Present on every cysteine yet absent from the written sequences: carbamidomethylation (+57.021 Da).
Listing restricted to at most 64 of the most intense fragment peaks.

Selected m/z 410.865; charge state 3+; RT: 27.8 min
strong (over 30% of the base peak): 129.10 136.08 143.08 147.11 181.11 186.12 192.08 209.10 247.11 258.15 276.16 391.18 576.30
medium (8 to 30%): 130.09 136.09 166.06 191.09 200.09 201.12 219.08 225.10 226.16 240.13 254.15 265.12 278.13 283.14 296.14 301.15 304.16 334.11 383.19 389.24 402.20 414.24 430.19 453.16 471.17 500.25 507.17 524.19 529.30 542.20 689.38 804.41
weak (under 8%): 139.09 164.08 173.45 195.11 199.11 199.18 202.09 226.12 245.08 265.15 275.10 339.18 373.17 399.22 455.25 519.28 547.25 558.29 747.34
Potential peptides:
* AHSMDIGKDEK, 0.99
Modified residues: none | Calculated monoisotopic mass: 1229.5710 Da | Intensity explained: 55% | Cleavages seen: 9 of 10 | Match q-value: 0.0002 | Protein match: DUF4198 domain-containing protein (HMPREF0397_1623, D5REI8) | Protein's organism: Fusobacterium nucleatum | Neutral mass: 1229.573 Da | Residues the ladder does not order: A1-H2
Assignments:
129.10: y1-H2O
130.09: y1-NH3
147.11: y1
181.11: a2
209.10: b2
258.15: y2-H2O
276.16: y2
278.13: b3-H2O
296.14: b3
301.15: int(GKD)
334.11: int(SMD)
373.17: y3-H2O
391.18: y3
414.24: int(DIGK)
430.19: int(GKDE)
471.17: int(HSMD)
519.28: y4
524.19: b5-H2O
542.20: b5
558.29: y5-H2O
576.30: y5
689.38: y6
804.41: y7

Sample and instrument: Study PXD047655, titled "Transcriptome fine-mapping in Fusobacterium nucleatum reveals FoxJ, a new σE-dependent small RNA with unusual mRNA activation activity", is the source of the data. The sample was obtained from Fusobacterium nucleatum subsp. nucleatum ATCC 23726. Sample details: strain: ATCC 23726; material: cells; genome: NZ_CP028109.1. Peptides were produced with trypsin as the protease. Instrument and fragmentation method: Orbitrap Fusion, HCD.